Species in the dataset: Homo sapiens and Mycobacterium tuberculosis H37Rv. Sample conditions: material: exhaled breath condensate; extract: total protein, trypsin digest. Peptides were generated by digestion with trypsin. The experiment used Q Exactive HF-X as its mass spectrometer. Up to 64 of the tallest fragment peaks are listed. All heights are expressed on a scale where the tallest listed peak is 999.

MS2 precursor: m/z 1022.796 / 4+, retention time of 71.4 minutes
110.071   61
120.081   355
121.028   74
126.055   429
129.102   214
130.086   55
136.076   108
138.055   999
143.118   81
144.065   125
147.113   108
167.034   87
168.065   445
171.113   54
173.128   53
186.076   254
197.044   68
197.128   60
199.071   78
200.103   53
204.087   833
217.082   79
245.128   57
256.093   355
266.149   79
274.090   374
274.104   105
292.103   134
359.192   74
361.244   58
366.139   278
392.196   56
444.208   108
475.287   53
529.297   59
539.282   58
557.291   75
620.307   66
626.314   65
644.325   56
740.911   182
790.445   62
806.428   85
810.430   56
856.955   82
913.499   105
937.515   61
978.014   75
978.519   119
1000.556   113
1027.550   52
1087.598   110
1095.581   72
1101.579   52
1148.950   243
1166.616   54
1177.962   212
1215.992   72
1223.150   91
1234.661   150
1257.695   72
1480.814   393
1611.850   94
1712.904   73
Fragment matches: 147.113 [y1+ +K], 361.244 [y3+ +TL], 1480.814 [y13+], 740.911 [y13++], 1611.850 [y14+ +M], 806.428 [y14++], 1712.904 [y15+ +T], 856.955 [y15++], 913.499 [y16++ +L], 978.014 [y17++ +E], 1027.550 [y18++ +V], 1223.150 [y21++ +PFF], 1148.950 [y30+++], 1177.962 [y31+++ +S], 1234.661 [y33+++ +GL], 217.082 [b2+ +DT], 274.104 [b3+ +G], 444.208 [b5+ +LG], 557.291 [b6+ +L], 644.325 [b7+ +S], 129.102 [y1-H2O+], 130.086 [y1-NH3+], 199.071 [b2-H2O+], 256.093 [b3-H2O+], 539.282 [b6-H2O+], 626.314 [b7-H2O+], 529.297 [a6+], 392.196 [int(PFF)], 620.307 [int(PFFVE)], 120.081 [F immonium], 136.076 [Y immonium], 978.519 [y17++ isotope]
Best hit: DTGLGLSPTASLRVFQPFFVELTMPYSVIRGEAFTLK
Confidence: very likely, 90%
Could also be: none close
Modifications: none | Calculated mass: 4087.1493 Da | Bonds covered: 15 of 36 | Organism: Bos taurus | Observed mass: 4087.155 Da | Stretches of unproven order: D1-T2, P8-Q16, P17-F19, P25-F34, T35-L36